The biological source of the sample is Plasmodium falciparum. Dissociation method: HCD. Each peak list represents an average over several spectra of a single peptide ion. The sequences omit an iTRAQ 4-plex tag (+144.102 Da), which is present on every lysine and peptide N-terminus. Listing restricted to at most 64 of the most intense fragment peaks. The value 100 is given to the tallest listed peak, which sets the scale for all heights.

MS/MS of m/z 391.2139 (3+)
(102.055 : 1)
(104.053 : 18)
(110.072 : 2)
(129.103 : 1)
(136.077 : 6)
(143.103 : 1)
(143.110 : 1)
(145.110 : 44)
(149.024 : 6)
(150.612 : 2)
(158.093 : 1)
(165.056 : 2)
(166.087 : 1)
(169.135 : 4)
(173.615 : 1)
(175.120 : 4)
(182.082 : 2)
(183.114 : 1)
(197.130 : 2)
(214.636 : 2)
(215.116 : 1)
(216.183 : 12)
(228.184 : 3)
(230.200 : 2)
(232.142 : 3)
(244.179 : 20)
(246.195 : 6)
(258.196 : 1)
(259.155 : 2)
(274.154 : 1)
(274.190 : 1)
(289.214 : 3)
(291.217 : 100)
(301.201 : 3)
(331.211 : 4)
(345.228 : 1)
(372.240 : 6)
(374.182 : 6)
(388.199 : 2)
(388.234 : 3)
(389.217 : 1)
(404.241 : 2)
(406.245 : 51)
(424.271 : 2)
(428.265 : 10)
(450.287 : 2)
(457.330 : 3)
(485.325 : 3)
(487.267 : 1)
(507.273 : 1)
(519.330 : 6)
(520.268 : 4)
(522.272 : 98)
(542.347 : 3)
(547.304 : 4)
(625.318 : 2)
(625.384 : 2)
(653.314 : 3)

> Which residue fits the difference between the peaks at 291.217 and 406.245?
Observed difference: 115.028. Matching residue: aspartate (D). Residue mass: 115.027.

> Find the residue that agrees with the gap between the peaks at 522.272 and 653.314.
Gap: 131.042 | Match: methionine (M) | Residue mass: 131.040

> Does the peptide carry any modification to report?
No, none to report.

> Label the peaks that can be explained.
291.22,y1
522.27,b3
406.25,y2
145.11,tag ion
244.18,b1
104.05,immonium M
216.18,a1
136.08,immonium Y
519.33,y3
653.31,b4
388.23,y2-H2O
625.32,a4
274.19,y1-NH3
389.22,y2-NH3

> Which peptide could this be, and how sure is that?
VYDMIDK, 98%